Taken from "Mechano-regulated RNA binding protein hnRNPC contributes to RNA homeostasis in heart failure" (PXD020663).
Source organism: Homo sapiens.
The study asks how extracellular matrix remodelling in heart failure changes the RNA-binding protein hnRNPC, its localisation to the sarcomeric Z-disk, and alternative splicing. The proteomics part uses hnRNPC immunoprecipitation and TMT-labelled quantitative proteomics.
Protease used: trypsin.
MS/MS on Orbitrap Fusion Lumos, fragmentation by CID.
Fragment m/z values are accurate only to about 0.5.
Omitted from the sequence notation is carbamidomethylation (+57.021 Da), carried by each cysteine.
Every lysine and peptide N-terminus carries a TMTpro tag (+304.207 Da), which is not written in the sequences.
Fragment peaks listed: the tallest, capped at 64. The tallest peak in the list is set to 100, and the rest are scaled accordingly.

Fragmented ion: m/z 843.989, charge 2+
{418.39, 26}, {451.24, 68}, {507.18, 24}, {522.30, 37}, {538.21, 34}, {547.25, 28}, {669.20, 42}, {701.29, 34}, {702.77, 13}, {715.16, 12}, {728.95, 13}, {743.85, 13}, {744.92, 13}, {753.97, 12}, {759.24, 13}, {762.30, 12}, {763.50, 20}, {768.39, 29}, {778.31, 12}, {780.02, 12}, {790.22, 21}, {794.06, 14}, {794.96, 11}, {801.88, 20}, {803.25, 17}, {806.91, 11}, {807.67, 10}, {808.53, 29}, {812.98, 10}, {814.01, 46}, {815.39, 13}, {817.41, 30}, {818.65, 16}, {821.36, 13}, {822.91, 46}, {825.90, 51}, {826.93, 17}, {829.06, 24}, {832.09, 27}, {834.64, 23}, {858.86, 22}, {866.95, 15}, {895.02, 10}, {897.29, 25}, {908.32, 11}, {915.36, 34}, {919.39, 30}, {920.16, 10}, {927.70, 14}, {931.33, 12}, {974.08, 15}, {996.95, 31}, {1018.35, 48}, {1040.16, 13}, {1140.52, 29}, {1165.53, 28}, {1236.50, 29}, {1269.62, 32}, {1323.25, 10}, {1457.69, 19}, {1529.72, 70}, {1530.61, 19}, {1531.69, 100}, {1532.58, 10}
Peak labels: 451.24 -> y1, 1018.35 -> b6, 669.20 -> y3, 522.30 -> y2, 1269.62 -> y8, 919.39 -> b5, 768.39 -> y4, 1140.52 -> y7, 1236.50 -> b8, 1165.53 -> b7, 547.25 -> b2, 790.22 -> b4
Suggested sequence: LEGWEVFAK
Probability: 99%
Mods: only the fixed ones | Calculated mass: 1685.9638 Da | Share of listed intensity explained: 27% | Bonds covered: 7 of 8 | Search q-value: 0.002 | Stretches of unproven order: G3-W4